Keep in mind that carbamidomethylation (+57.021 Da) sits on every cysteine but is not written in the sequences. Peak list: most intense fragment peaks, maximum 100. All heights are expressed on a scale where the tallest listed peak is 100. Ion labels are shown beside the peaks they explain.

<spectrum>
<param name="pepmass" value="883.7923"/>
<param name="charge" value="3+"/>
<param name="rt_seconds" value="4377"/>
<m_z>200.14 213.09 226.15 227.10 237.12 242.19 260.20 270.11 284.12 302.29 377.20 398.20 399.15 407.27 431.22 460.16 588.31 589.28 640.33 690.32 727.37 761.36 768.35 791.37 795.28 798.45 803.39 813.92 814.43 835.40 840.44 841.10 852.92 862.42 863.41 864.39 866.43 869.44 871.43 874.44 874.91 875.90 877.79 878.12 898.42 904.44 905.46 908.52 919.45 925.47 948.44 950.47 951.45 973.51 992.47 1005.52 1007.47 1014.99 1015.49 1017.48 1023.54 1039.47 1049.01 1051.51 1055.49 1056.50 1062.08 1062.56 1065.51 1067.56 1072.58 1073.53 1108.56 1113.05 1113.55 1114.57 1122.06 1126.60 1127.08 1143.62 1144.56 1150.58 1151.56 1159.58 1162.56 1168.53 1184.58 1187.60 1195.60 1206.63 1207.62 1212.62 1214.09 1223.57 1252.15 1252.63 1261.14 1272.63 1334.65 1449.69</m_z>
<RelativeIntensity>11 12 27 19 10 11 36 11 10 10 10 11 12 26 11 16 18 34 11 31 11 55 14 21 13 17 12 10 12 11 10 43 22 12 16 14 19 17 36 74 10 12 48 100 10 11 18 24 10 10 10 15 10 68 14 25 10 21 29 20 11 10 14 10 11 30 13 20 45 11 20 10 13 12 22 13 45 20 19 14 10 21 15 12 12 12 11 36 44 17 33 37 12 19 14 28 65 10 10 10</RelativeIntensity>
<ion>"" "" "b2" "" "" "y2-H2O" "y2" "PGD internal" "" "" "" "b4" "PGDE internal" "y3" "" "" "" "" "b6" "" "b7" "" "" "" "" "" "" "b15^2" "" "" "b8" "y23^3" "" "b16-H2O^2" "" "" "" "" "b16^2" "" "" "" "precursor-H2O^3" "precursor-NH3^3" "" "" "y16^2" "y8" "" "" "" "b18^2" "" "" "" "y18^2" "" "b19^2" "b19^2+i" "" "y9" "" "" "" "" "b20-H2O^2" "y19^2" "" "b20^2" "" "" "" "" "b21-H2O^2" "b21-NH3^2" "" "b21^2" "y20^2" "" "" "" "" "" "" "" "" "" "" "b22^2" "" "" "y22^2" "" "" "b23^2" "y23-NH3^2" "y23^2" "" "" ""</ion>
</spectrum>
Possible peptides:
#1 KPGDEISITAERVTEDGTETLFLK [near certain, 99%]
Modifications: none; Formula: C115H189N29O42; Error: +0.2 ppm; Share of listed intensity explained: 46%; Bond coverage: 15 of 23; Taxon: Ectocarpus siliculosus; Measured neutral mass: 2648.355 Da

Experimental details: Sample source (organism): Ectocarpus siliculosus. The sample: strain: Ec32; material: histones from isolated nuclei; extract: acid-extracted histones, SDS-PAGE gel band, protease digest. enzyme=trypsin. Peptides were fragmented with HCD and the spectra were recorded on Q Exactive HF-X.